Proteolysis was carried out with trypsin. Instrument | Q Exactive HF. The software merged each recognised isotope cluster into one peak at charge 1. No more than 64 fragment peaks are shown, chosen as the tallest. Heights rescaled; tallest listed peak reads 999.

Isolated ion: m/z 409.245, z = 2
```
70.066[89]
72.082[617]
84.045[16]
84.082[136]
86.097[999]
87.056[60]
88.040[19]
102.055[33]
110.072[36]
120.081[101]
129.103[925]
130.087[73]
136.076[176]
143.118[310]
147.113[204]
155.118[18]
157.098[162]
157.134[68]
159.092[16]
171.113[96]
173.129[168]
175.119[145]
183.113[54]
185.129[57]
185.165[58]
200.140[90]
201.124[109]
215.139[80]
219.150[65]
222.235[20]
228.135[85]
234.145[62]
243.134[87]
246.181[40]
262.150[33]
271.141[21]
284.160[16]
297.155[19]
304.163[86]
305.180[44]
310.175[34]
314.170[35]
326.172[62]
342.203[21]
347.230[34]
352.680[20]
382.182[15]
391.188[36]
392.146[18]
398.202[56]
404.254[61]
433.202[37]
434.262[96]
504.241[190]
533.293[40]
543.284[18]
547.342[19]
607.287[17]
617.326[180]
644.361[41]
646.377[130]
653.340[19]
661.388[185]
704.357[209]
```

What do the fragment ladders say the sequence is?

A neutral mass of 816.475 Da follows from the precursor at m/z 409.245 with charge 2+.

y series | from C-terminus | start H2O + H+ (19.018):
y1 147.113: +128.095 = K
y2 246.181: +99.068 = V
y3 347.230: +101.049 = T
y4 434.262: +87.032 = S
y5 547.342: +113.080 = L/I
y6 661.388: +114.046 = N
MH+ exceeds the last y ion by 156.09, corresponding to a gap, perhaps R, or G + V

Reading the b ions from the N-terminus, with a proton (1.007) as the start:
b ion 157.098: +156.091 = a gap, perhaps R, or G + V
b ion 271.141: +114.043 = N

From these steps alone: [gap 156.091]NLSTVK. Leu and Ile weigh the same, so both are written L.

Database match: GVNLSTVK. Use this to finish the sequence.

156.091: GV, 156.090 by calculation
The whole peptide comes to 816.471 Da, against 816.475 measured.

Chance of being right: 0.99
Peak assignments:
L/I immonium 86.097
a2 129.103
V immonium 72.082
y1 147.113
y6 661.388
int. LS-28 173.129
b2 157.098
K-17 immonium 84.082
int. LS 201.124
y4 434.262
int. NL-28 200.140
int. NL 228.135
y1-17 130.087
N immonium 87.056
int. LS-18 183.113
y6-17 644.361
y2 246.181
y3 347.230
b3 271.141
y5 547.342